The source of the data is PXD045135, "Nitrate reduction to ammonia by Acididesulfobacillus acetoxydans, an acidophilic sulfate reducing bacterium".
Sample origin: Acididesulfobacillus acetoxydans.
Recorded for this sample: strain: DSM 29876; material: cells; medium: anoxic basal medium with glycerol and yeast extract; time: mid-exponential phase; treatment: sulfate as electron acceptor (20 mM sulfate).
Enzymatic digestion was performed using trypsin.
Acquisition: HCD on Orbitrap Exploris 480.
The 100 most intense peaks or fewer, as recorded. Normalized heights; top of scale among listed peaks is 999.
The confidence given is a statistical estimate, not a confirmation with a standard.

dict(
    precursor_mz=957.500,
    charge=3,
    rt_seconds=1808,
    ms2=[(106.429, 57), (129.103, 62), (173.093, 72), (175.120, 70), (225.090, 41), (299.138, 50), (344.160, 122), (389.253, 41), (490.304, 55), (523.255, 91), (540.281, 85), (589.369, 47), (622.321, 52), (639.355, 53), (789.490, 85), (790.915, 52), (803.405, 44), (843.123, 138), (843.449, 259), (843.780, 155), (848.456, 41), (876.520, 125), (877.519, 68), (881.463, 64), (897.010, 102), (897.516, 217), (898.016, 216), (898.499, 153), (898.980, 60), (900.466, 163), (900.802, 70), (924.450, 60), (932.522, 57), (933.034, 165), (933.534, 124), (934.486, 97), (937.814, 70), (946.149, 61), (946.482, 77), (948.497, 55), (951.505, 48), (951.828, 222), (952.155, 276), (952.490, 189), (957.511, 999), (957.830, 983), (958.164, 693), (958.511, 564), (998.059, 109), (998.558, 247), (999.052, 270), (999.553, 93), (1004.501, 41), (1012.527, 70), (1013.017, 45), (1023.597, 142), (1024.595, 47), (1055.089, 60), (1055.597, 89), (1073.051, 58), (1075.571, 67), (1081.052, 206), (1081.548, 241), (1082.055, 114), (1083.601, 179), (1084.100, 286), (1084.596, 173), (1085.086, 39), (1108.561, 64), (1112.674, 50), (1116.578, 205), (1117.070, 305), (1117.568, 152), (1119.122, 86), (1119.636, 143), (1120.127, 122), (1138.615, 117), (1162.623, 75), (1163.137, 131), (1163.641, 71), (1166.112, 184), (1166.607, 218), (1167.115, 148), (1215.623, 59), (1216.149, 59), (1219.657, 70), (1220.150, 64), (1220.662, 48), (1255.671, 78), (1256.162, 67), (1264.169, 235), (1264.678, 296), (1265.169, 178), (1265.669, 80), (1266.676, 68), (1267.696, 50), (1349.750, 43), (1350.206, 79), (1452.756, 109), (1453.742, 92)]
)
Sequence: ATGNPVVAHEVTNKGEQDFSSLVTTLR
Chance of being right: 99%
Mods: none
Share of listed intensity explained: 33%
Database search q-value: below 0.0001
Organism: Acididesulfobacillus acetoxydans
Residues the ladder does not order: A1-T2, G3-N4, E10-V11, T12-N13, G15-Q17, S21-L22, T25-L26
Annotated peaks: 173.093 = b2, 175.120 = y1, 344.160 = b4, 389.253 = y3, 490.304 = y4, 523.255 = b6-NH3, 540.281 = b6, 589.369 = y5, 622.321 = b7-NH3, 639.355 = b7, 789.490 = y7, 790.915 = y14²⁺, 876.520 = y8, 877.519 = y8 13C, 924.450 = b18²⁺, 951.505 = p-H2O³⁺, 951.828 = p-NH3³⁺, 952.155 = p-NH3³⁺ 13C, 952.490 = p-NH3³⁺ 13C2, 1012.527 = y18²⁺, 1023.597 = y9, 1024.595 = y9 13C, 1075.571 = b11, 1081.052 = y19²⁺, 1081.548 = y19²⁺ 13C, 1082.055 = y19²⁺ 13C2, 1116.578 = y20²⁺, 1138.615 = y10, 1166.112 = y21²⁺, 1166.607 = y21²⁺ 13C, 1167.115 = y21²⁺ 13C2, 1215.623 = y22²⁺, 1255.671 = y23-NH3²⁺, 1256.162 = y23-NH3²⁺ 13C, 1264.169 = y23²⁺, 1264.678 = y23²⁺ 13C, 1265.169 = y23²⁺ 13C2, 1265.669 = y23²⁺ 13C3, 1452.756 = y13